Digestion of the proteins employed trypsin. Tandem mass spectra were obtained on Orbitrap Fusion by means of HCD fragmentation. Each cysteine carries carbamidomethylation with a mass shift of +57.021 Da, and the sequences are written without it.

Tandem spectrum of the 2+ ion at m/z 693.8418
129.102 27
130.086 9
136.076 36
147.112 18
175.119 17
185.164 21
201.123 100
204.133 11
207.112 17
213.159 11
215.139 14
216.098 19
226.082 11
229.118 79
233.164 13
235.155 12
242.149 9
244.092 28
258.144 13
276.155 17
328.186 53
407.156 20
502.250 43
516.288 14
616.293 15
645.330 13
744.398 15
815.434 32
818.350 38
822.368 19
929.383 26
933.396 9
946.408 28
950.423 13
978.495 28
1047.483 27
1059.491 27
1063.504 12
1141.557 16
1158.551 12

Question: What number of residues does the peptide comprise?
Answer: 12 residues.

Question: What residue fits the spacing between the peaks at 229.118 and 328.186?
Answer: The residue matching the gap of 99.068 is valine (V), residue mass 99.068.

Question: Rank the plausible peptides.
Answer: DIVIQSDNPEEK [99%]

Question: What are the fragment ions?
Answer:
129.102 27 y1-H2O+
130.086 9 y1-NH3+
136.076 36 unknown
147.112 18 y1+
175.119 17 unknown
185.164 21 int. IV-CO
201.123 100 a2+
204.133 11 unknown
207.112 17 unknown
213.159 11 int. IV
215.139 14 unknown
216.098 19 int. QS
226.082 11 unknown
229.118 79 b2+
233.164 13 unknown
235.155 12 unknown
242.149 9 int. IQ
244.092 28 unknown
258.144 13 y2-H2O+
276.155 17 y2+
328.186 53 b3+
407.156 20 unknown
502.250 43 y4+
516.288 14 unknown
616.293 15 y5+
645.330 13 unknown
744.398 15 unknown
815.434 32 unknown
818.350 38 y7+
822.368 19 unknown
929.383 26 y8-NH3+
933.396 9 unknown
946.408 28 y8+
950.423 13 unknown
978.495 28 unknown
1047.483 27 unknown
1059.491 27 y9+
1063.504 12 unknown
1141.557 16 unknown
1158.551 12 y10+

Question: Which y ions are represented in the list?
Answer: y1, y2, y4, y5, y7, y8, y9 and y10.

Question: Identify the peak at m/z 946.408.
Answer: The m/z 946.408 peak is y8+, meaning the last 8 residues (QSDNPEEK), charge 1+.

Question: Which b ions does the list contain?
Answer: b2 and b3.